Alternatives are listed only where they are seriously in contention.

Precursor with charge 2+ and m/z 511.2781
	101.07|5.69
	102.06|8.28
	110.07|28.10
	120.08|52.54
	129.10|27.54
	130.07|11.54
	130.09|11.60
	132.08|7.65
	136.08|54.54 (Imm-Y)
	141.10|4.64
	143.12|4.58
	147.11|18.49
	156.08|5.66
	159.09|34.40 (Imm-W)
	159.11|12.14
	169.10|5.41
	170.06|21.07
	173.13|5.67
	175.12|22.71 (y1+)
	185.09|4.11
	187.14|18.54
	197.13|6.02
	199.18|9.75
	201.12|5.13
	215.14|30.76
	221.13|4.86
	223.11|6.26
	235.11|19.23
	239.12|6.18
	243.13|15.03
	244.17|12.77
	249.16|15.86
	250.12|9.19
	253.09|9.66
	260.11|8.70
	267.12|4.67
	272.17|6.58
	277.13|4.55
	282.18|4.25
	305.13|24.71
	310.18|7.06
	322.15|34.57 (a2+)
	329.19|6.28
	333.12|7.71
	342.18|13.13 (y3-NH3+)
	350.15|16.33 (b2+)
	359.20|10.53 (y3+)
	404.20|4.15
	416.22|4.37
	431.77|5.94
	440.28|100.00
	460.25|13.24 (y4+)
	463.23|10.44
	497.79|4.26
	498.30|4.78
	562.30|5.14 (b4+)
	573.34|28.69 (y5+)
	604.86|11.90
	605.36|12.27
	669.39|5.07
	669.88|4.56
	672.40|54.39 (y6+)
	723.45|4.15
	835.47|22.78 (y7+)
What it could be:
- WYVITPSR [99%]
Chemical formula: C49H72N12O12 | Error: +2.3 ppm | Matched intensity: 32% | Protein's organism: Drosophila melanogaster | Neutral mass: 1020.542 Da | Stretches of unproven order: P6-S7

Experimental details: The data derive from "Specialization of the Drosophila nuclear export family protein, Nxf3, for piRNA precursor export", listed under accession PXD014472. The sample was obtained from Drosophila melanogaster. Protein digestion was performed with trypsin. Fragmentation was carried out by HCD, with Q Exactive HF as the instrument.